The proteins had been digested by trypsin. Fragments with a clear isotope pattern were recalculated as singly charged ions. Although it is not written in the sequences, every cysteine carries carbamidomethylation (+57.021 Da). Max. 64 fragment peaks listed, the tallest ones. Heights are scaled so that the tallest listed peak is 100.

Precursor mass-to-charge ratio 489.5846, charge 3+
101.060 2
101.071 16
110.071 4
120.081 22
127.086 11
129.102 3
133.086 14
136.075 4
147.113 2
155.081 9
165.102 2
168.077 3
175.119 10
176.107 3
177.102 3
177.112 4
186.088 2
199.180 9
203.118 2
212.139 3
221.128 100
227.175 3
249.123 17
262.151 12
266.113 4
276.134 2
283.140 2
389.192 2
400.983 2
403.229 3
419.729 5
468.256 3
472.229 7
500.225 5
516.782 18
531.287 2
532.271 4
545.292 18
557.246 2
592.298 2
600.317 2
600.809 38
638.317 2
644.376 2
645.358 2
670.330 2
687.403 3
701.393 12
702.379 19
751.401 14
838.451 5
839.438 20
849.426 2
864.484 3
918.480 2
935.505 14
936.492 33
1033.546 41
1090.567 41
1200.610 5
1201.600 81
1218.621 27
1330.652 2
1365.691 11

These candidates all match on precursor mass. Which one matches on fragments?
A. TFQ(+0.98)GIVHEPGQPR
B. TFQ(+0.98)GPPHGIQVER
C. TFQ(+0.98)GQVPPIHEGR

TFQ(+0.98)GPPHGIQVER, labeled B. How many b and y ions does each candidate match? 6 for A, 14 for B and 6 for C.

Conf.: almost certain
Annotation:
y1+ +R 175.12
y3+ +VE 403.23
y4+ +Q 531.29
y5+ +I 644.38
y6+ +G 701.39
y7+ +H 838.45
y7++ 419.73
y8+ +P 935.51
y8++ 468.26
y9++ +P 516.78
y10++ +G 545.29
y11+ +Q(+0.98) 1218.62
y12+ +F 1365.69
b2+ +TF 249.12
y8-NH3+ 918.48
y11-H2O+ 1200.61
y11-NH3+ 1201.60
y11-H2O++ 600.81
a2+ 221.13
GP-CO internal 127.09
GP internal 155.08
GPPH internal 389.19
imm(Q) 101.07
imm(H) 110.07
imm(F) 120.08